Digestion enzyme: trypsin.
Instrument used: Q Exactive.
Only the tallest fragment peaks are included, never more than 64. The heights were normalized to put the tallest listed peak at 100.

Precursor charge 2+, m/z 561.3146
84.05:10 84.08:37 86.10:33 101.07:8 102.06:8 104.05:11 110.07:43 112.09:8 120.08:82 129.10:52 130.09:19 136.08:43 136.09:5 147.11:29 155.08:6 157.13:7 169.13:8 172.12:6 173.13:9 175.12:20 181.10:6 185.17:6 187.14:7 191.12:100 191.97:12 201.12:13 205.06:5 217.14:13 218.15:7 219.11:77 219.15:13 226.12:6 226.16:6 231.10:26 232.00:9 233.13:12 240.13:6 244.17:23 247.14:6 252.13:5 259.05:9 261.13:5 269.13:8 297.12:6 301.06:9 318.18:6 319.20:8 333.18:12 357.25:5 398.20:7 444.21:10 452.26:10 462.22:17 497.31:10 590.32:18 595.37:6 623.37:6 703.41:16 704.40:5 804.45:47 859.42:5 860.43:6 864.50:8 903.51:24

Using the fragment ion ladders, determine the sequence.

Precursor record: m/z 561.3146 | charge 2+ | neutral mass 1120.615 Da.

Beginning at water plus a proton (19.018), read the y ions from the C-terminus:
y1 147.11: +128.09 = K
y? 333.18: +186.07 = a gap that may be W, or A + D, or E + G (this step gives no order)
y? 462.22: +129.04 = E
y? 590.32: +128.10 = K
y? 703.41: +113.09 = L/I
y? 804.45: +101.04 = T
y? 903.51: +99.06 = V
From the final y ion to the whole peptide (MH+): 218.11 = a gap that may be A + F (this step gives no order)

We read the b series from the N-terminus, starting from a proton (1.007):
b2 219.11: +218.10 = a gap that may be A + F (this step gives no order)
b3 318.18: +99.07 = V

The steps fix {218.10}VTLKE{186.07}K, where a mass stands for residues that they leave open. I and L are not distinguished.

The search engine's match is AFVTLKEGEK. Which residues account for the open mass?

Gap 218.10 -> AF (218.106)
Gap 186.07 -> GE (186.064)
Peptide mass: 1120.613 Da (calculated).

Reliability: very high
Fragment matches: imm(E-18) 84.05, imm(K-17) 84.08, imm(L/I) 86.10, imm(E) 102.06, imm(F) 120.08, y1-18 129.10, y1-17 130.09, y1 147.11, VT-28 internal 173.13, a2 191.12, VT internal 201.12, b2 219.11, FV-28 internal 219.15, FV internal 247.14, b3 318.18, y3 333.18, y4-18 444.21, y8^2+ 452.26, y4 462.22, y5 590.32, y6 703.41, y7 804.45, y8 903.51